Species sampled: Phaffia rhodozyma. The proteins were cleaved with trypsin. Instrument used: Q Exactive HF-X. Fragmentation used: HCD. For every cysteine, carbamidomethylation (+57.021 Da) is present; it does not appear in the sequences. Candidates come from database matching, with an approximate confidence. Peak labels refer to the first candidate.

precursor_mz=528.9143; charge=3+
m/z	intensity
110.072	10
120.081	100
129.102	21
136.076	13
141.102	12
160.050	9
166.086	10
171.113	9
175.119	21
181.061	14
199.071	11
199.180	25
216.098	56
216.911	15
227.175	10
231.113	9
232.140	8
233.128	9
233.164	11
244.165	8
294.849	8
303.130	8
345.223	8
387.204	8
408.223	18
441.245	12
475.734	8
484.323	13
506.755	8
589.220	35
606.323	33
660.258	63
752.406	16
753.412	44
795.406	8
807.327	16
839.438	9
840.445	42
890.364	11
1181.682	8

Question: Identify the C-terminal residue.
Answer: Phenylalanine, F.

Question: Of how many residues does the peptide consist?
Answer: The peptide is 13 residues long.

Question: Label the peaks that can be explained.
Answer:
166.086,y1+
408.223,y2+
606.323,y4+
589.220,b5+
660.258,b6+
807.327,b7+
890.364,b8-H2O+
441.245,PTK[GG] internal
120.081,F immonium

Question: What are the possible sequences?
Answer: RDSDDAFTAPTK[GG]F
Reliability: 99%

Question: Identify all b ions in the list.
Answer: b5, b6 and b7.

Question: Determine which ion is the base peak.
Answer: m/z: 120.081 | Ion: F immonium | Description: the immonium ion of phenylalanine

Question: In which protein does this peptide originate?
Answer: Sugar transporter (A0A0F7SGX7), residues 524 to 536.